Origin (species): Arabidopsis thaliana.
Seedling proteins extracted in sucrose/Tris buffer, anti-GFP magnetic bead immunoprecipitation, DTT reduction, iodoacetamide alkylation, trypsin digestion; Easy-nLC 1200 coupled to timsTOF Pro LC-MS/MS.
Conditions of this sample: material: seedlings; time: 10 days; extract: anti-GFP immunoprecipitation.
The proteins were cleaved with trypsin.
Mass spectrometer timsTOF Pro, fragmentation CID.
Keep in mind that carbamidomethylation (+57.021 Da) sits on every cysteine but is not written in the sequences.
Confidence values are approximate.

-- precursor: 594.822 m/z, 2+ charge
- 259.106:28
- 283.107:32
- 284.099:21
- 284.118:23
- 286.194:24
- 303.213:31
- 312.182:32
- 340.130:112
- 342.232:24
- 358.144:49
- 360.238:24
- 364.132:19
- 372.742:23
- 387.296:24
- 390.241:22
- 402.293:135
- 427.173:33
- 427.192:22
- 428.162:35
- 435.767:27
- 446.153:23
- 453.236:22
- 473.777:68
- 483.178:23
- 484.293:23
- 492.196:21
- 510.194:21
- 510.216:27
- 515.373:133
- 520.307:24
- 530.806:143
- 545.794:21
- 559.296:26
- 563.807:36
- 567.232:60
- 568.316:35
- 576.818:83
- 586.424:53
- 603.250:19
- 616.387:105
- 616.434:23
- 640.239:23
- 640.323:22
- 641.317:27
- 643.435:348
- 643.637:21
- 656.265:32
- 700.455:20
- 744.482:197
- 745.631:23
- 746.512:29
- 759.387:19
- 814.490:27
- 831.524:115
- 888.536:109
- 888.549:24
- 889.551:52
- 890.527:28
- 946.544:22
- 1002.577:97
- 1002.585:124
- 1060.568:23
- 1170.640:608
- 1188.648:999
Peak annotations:
p: 1188.65
y6: 643.44
y7: 744.48
y3: 402.29
y4: 515.37
y8: 831.52
b5-H2O: 340.13
y9: 888.54
y11: 1002.58
b5: 358.14
b9-H2O: 656.27
b4-H2O: 283.11
y2: 303.21
internal-GGGS: 259.11
y9-H2O++: 435.77
y8-NH3: 814.49
y2-NH3: 286.19
y7++: 372.74
b8: 603.25
Suggested sequence: EGGGGSTGAIVRK
Match confidence: 99%
Chemical formula: C48H85N17O18 | Theoretical neutral mass: 1187.6258 Da | Explained intensity: 54% | Bond coverage: 9 of 12 | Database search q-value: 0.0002 | Taxon: Arabidopsis thaliana | Neutral mass: 1187.629 Da | Stretches of unproven order: E1-G2, R12-K13